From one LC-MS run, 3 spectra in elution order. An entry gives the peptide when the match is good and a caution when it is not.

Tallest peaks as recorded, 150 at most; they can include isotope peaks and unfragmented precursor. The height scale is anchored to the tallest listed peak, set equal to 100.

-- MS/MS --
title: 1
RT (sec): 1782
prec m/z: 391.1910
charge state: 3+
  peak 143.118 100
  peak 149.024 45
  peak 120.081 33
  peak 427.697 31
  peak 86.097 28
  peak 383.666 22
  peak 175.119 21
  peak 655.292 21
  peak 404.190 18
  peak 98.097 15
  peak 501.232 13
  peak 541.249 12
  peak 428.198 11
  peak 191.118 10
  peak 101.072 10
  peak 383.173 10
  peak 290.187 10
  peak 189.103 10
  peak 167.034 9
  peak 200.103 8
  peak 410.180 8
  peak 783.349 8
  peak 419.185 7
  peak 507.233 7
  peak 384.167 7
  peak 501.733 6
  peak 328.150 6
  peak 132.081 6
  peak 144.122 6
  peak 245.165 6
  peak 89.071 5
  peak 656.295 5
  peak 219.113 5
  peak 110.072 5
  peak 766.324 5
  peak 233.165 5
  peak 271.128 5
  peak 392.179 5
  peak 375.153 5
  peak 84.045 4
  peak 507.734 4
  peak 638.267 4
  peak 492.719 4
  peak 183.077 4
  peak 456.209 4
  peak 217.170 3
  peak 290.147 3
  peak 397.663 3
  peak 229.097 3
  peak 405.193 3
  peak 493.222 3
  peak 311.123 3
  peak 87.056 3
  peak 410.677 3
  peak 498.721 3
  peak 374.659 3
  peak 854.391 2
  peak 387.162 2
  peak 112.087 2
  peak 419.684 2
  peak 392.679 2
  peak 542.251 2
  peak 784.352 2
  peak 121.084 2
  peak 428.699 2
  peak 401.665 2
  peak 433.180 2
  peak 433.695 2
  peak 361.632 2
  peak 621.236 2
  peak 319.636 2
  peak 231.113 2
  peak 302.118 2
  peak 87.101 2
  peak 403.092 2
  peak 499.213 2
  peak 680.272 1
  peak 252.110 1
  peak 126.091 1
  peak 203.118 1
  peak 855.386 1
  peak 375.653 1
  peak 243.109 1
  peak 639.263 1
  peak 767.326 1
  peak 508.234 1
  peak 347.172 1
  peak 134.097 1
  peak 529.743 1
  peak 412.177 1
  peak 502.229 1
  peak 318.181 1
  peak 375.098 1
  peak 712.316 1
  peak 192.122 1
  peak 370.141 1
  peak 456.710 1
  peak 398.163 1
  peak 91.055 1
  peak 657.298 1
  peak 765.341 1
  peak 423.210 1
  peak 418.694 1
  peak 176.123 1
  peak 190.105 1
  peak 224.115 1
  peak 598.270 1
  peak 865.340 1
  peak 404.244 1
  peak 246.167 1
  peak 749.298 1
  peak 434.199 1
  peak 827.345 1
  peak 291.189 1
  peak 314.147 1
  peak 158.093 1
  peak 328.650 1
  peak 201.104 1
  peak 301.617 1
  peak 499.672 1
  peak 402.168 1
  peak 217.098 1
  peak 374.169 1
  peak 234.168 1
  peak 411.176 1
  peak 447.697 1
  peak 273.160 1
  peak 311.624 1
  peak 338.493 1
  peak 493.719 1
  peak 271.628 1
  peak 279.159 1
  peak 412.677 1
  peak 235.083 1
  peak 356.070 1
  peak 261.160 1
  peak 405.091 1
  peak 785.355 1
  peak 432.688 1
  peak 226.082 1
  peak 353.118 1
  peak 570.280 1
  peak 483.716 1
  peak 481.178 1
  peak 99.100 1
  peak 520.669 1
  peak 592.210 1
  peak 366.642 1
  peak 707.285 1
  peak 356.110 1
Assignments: no assignments
Proposed peptides: no peptide assigned
Measured neutral mass: 1170.551 Da

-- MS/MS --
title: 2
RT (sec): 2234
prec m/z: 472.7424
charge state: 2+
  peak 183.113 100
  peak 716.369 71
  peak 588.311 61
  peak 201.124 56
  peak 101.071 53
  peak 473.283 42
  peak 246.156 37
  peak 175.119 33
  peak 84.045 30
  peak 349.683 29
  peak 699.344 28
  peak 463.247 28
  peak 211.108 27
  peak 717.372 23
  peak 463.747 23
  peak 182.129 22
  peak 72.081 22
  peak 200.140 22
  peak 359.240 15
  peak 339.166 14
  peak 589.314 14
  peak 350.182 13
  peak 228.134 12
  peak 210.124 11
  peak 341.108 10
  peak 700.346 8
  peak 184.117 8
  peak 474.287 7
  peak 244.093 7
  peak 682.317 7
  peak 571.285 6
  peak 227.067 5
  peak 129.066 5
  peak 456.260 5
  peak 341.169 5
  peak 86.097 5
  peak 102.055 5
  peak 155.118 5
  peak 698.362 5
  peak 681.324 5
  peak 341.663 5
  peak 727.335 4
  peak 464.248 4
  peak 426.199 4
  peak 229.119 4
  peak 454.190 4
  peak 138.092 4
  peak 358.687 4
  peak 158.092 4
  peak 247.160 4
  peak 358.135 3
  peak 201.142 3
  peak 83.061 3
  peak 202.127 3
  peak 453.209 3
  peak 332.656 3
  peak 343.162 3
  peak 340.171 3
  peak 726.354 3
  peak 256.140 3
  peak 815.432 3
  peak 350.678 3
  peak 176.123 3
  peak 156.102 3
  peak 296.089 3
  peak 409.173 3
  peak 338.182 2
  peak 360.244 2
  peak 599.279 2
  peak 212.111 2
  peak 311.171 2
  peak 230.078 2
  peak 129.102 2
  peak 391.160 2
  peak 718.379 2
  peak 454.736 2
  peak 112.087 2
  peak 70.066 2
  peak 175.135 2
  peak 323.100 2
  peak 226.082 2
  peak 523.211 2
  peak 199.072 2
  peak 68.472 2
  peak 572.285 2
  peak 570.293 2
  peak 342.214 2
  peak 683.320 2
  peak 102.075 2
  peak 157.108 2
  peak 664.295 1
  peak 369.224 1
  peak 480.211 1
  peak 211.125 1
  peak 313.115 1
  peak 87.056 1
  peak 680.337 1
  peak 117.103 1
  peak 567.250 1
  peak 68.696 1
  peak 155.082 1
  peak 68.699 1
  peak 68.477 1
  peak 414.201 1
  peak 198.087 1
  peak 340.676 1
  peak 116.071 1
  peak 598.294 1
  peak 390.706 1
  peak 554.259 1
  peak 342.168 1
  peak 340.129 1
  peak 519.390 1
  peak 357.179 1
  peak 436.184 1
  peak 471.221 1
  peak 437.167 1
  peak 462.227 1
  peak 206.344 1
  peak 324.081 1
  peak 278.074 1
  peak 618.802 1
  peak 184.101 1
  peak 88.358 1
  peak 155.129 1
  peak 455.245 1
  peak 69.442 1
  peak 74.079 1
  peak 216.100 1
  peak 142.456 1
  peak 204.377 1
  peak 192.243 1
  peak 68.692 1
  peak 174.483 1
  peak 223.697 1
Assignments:
716.369  y6
588.311  y5
101.071  a1
246.156  y2
175.119  y1
84.045  imm Q-NH3
349.683  y6-H2O²⁺
699.344  y6-NH3
463.247  p-H2O²⁺
211.108  b2-NH3
717.372  y6 13C
463.747  p-H2O²⁺ 13C
72.081  imm V
200.140  a2
359.240  y3
339.166  b3-NH3
589.314  y5 13C
350.182  y6-H2O²⁺ 13C
228.134  b2
210.124  b2-H2O
700.346  y6-NH3 13C
244.093  internal QD
571.285  y5-NH3
456.260  y4-NH3
86.097  imm L/I
698.362  y6-H2O
681.324  b6-NH3
464.248  p-H2O²⁺ 13C2
454.190  b4-NH3
358.687  y6²⁺
158.092  y1-NH3
247.160  y2 13C
358.135  internal QDN
201.142  a2 13C
453.209  b4-H2O
343.162  internal VQD
340.171  b3-NH3 13C
815.432  y7
176.123  y1 13C
338.182  b3-H2O
360.244  y3 13C
212.111  b2-NH3 13C
230.078  internal DN
718.379  y6 13C2
112.087  imm R-NH3
572.285  y5-NH3 13C
342.214  y3-NH3
102.075  a1 13C
157.108  y1-H2O
211.125  b2-H2O 13C
87.056  imm N
680.337  b6-H2O
567.250  b5-H2O
414.201  internal DNLA
471.221  internal QDNL
216.100  internal QD-CO
Proposed peptides:
#1 QVQDNLAR via the M+1 peak	very likely, 90%
Calculated mass: 942.4883 Da
Matched intensity: 63%
Measured neutral mass: 943.470 Da (M+1 peak)

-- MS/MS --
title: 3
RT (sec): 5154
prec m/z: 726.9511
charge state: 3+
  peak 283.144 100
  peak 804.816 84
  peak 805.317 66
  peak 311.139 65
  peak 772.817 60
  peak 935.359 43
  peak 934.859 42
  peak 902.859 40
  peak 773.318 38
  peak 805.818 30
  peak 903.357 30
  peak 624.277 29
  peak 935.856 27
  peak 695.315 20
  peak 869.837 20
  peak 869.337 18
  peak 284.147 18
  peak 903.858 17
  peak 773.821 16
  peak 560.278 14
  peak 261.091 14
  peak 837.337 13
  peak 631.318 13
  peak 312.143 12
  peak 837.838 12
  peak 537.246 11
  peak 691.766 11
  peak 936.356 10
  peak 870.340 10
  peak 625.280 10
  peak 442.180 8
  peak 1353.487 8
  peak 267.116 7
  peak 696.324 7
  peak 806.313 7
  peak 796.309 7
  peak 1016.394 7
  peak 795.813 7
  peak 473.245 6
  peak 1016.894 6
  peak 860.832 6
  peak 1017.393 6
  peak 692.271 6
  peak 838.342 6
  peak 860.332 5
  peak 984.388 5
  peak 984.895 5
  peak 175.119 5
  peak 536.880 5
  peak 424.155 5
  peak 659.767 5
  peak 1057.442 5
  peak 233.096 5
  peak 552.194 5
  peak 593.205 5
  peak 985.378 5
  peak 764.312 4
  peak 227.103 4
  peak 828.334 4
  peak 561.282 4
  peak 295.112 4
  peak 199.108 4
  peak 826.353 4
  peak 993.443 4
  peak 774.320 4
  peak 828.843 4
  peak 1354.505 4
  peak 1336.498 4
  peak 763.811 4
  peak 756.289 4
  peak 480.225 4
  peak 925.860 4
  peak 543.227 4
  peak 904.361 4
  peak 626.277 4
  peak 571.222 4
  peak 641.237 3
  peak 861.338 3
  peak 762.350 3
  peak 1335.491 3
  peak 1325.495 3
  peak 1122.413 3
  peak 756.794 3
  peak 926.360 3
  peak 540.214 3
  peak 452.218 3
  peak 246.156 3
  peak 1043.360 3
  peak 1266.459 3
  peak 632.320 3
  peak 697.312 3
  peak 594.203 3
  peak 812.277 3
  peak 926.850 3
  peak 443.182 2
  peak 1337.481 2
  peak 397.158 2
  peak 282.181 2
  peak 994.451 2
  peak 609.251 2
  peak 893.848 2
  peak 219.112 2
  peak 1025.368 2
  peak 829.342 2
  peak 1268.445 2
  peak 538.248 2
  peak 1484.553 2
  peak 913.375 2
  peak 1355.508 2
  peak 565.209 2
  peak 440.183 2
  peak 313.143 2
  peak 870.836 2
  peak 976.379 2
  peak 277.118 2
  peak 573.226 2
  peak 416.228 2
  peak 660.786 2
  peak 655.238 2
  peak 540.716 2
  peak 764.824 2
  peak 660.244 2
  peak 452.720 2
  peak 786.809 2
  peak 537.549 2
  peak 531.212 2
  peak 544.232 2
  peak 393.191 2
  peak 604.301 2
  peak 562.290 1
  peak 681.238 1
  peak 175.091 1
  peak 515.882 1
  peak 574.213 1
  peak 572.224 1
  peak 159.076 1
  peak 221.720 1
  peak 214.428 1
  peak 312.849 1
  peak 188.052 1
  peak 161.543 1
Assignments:
283.144  a2
804.816  y16²⁺
805.317  y16²⁺ 13C
311.139  b2
772.817  y16-CH4SO²⁺
935.359  y18²⁺ 13C
934.859  y18²⁺
902.859  y18-CH4SO²⁺
773.318  y16-CH4SO²⁺ 13C
805.818  y16²⁺ 13C2
903.357  y18-CH4SO²⁺ 13C
624.277  y6
935.856  y18²⁺ 13C2
695.315  y7
869.837  y17²⁺ 13C
869.337  y17²⁺
284.147  a2 13C
903.858  y18-CH4SO²⁺ 13C2
773.821  y16-CH4SO²⁺ 13C2
560.278  y6-CH4SO
261.091  internal ME
837.337  y17-CH4SO²⁺
631.318  y7-CH4SO
312.143  b2 13C
837.838  y17-CH4SO²⁺ 13C
537.246  y5
691.766  y14²⁺
936.356  y18²⁺ 13C3
870.340  y17²⁺ 13C2
625.280  y6 13C
442.180  b3
1353.487  b12
267.116  internal YM-CO
696.324  y7 13C
806.313  y16²⁺ 13C3
796.309  y16-H2O²⁺ 13C
1016.394  y19²⁺
795.813  y16-H2O²⁺
473.245  y5-CH4SO
1016.894  y19²⁺ 13C
860.832  y17-H2O²⁺ 13C
1017.393  y19²⁺ 13C2
692.271  y14²⁺ 13C
838.342  y17-CH4SO²⁺ 13C2
860.332  y17-H2O²⁺
984.388  y19-CH4SO²⁺
984.895  y19-CH4SO²⁺ 13C
175.119  y1
424.155  internal YME
659.767  y14-CH4SO²⁺
1057.442  y11
233.096  internal ME-CO
552.194  internal PETSD[+21.9819]
227.103  internal EP
561.282  y6-CH4SO 13C
295.112  internal YM
199.108  internal EP-CO
826.353  y8
993.443  y11-CH4SO
774.320  y16-CH4SO²⁺ 13C3
1336.498  b12-H2O 13C
756.289  y15²⁺
480.225  y4
925.860  y18-H2O²⁺
543.227  a4
904.361  y18-CH4SO²⁺ 13C3
571.222  b4
641.237  y13²⁺
861.338  y17-H2O²⁺ 13C2
1335.491  b12-H2O
1325.495  a12
1122.413  b9
756.794  y15²⁺ 13C
926.360  y18-H2O²⁺ 13C
246.156  y2
1266.459  b11
632.320  y7-CH4SO 13C
443.182  b3 13C
994.451  y11-CH4SO 13C
538.248  y5 13C
313.143  b2 13C2
870.836  y17²⁺ 13C3
416.228  y4-CH4SO
544.232  a4 13C
393.191  y3
562.290  y6-CH4SO 13C2
572.224  b4 13C
159.076  internal AS
Proposed peptides:
#1 FYMEPETSDSGSMASGSM[+15.9949]AR plus a sodium ion in place of a proton (+21.982 Da), site not determined	very likely, 90%
Measured neutral mass: 2177.831 Da

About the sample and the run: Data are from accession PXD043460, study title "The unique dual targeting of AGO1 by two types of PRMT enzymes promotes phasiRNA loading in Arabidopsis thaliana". The sample is from Arabidopsis thaliana. The sample: extract: in-gel trypsin digest. Proteins were digested with trypsin. The mass spectrometer was Q Exactive.